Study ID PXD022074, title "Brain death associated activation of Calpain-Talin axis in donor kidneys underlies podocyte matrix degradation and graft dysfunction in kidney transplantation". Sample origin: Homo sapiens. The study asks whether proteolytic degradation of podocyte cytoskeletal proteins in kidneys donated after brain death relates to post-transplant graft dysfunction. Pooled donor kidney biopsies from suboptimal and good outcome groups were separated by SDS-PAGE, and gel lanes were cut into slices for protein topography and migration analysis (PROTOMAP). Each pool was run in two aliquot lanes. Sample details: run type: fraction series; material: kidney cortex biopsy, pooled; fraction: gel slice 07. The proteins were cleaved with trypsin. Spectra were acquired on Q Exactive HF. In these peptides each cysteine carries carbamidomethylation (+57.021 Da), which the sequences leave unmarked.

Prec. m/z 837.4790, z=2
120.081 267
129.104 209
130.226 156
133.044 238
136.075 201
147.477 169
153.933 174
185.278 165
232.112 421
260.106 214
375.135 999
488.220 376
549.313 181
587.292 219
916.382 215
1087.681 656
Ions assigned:
1087.681: y10
260.106: b2 +CV
375.135: b3 +D
488.220: b4 +L
587.292: b5 +V
129.104: y1-H2O
133.044: a1
232.112: a2
Possible peptides:
  CVDLVVSELATVIKK	highly likely
Mods: only the fixed ones; Molecular formula: C74H132N18O23S; Calculated monoisotopic mass: 1672.9433 Da; Backbone bonds with an ion: 4 of 14; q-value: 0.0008; Source protein: Isoform 3 of Dynamin-2 (DNM2, P50570-3); Location: 427-441